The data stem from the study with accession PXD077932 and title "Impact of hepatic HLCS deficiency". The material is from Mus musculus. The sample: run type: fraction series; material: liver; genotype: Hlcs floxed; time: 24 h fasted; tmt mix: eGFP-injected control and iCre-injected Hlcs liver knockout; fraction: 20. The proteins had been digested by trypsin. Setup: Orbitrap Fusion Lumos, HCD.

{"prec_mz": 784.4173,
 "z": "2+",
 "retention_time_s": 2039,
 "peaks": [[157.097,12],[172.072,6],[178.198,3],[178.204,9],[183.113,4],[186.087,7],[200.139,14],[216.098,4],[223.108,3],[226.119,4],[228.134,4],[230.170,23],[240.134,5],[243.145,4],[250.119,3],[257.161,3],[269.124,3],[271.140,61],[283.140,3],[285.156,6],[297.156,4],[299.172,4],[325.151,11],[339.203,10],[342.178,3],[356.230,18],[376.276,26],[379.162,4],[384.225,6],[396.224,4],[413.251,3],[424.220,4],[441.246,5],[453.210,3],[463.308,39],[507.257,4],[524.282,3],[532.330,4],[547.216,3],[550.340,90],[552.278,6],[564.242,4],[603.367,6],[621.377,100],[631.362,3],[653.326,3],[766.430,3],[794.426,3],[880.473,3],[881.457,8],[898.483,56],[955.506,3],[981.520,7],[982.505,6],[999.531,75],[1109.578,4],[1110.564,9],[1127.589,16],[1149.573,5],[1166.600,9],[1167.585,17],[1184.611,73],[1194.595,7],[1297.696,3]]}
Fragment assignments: 376.28 y1, 463.31 y2, 550.34 y3, 621.38 y4, 898.48 y6, 999.53 y7, 1127.59 y8, 1184.61 y9, 1297.70 y10, 157.10 b2, 271.14 b3, 384.23 b4, 441.25 b5, 532.33 y3-H2O, 603.37 y4-H2O, 766.43 y5-H2O, 880.47 y6-H2O, 881.46 y6-NH3, 981.52 y7-H2O, 982.51 y7-NH3, 1109.58 y8-H2O, 1110.56 y8-NH3, 1166.60 y9-H2O, 1167.59 y9-NH3, 424.22 b5-NH3, 552.28 b6-NH3, 653.33 b7-NH3, 243.15 a3, 356.23 a4, 413.25 a5, 172.07 internal-GN, 186.09 internal-GQ, 200.14 internal-NI-CO, 216.10 internal-TN, 228.13 internal-NI, 285.16 internal-GNI, 299.17 internal-IGQ, 342.18 internal-GNIG, 379.16 internal-TNY, 230.17 intact tag
Possible sequences:
1. VGNIGQTNYASSK[TMT6plex] (99%)
Modifications: a TMT 6/10/11-plex tag on K13
Theoretical neutral mass: 1566.8205 Da
Precursor mass error: -0.3 ppm
Intensity explained: 88%
Bonds covered: 10 of 12
Protein match: (3R)-3-hydroxyacyl-CoA dehydrogenase (Hsd17b8, P50171)
Residues: 159-171
Order not fixed by the main ion series: V1-G2, N8-Y9